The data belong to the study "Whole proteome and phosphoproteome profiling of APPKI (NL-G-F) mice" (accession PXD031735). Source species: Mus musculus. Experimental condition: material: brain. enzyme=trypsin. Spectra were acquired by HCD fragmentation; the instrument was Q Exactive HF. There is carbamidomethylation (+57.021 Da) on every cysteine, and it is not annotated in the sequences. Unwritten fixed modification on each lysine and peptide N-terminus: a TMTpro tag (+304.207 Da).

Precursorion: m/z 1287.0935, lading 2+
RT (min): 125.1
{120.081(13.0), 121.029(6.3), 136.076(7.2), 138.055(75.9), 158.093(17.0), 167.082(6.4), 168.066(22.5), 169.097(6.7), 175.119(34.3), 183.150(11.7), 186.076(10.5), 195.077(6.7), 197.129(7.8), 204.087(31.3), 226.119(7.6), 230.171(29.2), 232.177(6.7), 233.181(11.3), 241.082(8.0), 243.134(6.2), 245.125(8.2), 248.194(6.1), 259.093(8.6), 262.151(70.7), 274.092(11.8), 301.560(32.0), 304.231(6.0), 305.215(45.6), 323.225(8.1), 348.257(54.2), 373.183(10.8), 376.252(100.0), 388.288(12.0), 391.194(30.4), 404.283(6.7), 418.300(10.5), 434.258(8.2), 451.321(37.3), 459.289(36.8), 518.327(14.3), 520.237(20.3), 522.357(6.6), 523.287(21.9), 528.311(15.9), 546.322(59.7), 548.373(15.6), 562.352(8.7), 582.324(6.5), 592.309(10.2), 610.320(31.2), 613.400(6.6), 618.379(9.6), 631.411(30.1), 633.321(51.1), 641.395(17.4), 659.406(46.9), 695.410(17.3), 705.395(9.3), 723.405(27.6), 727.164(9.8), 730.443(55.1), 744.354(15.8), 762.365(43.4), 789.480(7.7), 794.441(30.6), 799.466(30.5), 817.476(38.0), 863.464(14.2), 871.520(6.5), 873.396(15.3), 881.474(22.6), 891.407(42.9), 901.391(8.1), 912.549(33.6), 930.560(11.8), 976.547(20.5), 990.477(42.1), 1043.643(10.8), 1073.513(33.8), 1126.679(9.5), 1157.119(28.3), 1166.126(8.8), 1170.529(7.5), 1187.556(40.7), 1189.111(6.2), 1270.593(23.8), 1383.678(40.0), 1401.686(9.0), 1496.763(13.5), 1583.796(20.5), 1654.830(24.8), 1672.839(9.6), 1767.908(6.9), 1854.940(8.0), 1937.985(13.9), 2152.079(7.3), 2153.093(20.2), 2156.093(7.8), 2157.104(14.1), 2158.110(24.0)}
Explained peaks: y1-NH3 = 158.093, y1 = 175.119, y2-NH3 = 245.125, y2 = 262.151, whole tag = 305.215, a1 = 348.257, y3-H2O = 373.183, b1 = 376.252, y3 = 391.194, b2-CH4SO = 459.289, y4 = 520.237, b2 = 523.287, b3-CH4SO = 546.322, a3 = 582.324, b3-H2O = 592.309, b3 = 610.320, y5 = 633.321, b4-CH4SO = 659.406, a4 = 695.410, b4-H2O = 705.395, b4 = 723.405, b5-CH4SO = 730.443, y6-H2O = 744.354, y6 = 762.365, b5 = 794.441, b6-H3PO4 = 863.464, y7-H2O = 873.396, y7 = 891.407, b7-H3PO4 = 976.547, y8 = 990.477, y9-H3PO4 = 1073.513, y10-H3PO4 = 1187.556, y12-H3PO4 = 1401.686
Proposed peptide: AM[+15.9949]SIAS[+79.9663]ILTNT[+79.9663]VEELEESR
Confidence: tentative
Also possible: AM[+15.9949]SIASILT[+79.9663]NT[+79.9663]VEELEESR (speculative)
From protein: Sodium channel protein type 1 subunit alpha (Scn1a, A2APX8)
Position in protein: 713-731
Taxon: Mus musculus